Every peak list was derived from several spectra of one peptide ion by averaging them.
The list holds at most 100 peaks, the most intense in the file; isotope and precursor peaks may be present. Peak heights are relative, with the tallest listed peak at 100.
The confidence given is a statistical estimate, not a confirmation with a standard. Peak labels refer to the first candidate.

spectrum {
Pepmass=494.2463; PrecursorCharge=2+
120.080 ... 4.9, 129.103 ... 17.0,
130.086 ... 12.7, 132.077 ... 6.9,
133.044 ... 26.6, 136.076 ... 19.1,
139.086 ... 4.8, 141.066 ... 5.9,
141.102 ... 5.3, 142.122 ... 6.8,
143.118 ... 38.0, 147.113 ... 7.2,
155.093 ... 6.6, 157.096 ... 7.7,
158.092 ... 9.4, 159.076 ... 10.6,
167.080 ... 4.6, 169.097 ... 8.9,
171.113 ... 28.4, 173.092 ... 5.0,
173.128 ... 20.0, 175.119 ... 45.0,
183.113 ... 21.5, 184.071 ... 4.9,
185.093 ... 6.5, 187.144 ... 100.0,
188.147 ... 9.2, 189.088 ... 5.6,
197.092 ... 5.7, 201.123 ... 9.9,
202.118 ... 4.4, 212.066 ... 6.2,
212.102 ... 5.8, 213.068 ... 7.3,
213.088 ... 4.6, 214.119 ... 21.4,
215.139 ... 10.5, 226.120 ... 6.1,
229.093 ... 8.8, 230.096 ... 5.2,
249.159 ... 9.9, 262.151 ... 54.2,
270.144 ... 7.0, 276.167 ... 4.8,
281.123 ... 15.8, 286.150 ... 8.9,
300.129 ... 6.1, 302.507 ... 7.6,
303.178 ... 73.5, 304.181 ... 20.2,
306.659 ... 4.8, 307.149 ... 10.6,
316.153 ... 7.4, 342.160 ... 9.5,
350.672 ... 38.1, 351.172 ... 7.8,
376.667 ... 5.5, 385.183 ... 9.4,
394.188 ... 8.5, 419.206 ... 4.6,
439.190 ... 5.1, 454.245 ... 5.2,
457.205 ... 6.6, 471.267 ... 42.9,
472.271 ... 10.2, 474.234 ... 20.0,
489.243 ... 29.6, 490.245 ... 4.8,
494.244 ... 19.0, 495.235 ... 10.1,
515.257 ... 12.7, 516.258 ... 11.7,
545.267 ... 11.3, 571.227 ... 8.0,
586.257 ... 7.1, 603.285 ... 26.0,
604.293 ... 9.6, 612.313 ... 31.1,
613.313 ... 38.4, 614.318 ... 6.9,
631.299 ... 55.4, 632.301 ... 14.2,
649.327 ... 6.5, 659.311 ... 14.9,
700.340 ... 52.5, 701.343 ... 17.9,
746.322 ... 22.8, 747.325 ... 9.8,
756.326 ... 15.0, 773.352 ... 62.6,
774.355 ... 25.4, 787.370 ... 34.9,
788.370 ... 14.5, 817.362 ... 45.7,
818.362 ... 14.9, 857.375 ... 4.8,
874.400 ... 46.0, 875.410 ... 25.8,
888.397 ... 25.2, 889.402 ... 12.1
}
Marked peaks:
  175.119 y1 +R
  303.178 y2 +Q
  489.243 y4 +GE
  603.285 y5 +N
  700.340 y6 +P
  350.672 y6(2+)
  787.370 y7 +S
  394.188 y7(2+)
  874.400 y8 +S
  201.123 b2 +IS
  158.092 y1-NH3
  286.150 y2-NH3
  586.257 y5-NH3
  342.160 y6-NH3(2+)
  385.183 y7-H2O(2+)
  857.375 y8-NH3
  183.113 b2-H2O
  270.144 b3-H2O
  173.128 a2
  494.244 p(2+)
  304.181 y2 M+1
  351.172 y6(2+) M+1
  490.245 y4 M+1
  604.293 y5 M+1
  701.343 y6 M+1
  788.370 y7 M+1
  875.410 y8 M+1
Proposed peptides:
- ISSPNGEQR | high
Modifications: none
Chemical formula: C39H66N14O16
Theoretical neutral mass: 986.4781 Da
Protein: Penicillin-binding protein 1B (mrcB, P02919)
Position in protein: 205-213
Residues whose order the peaks leave open: G6-E7

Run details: The sample was taken from Escherichia coli. Fragmentation mode: HCD.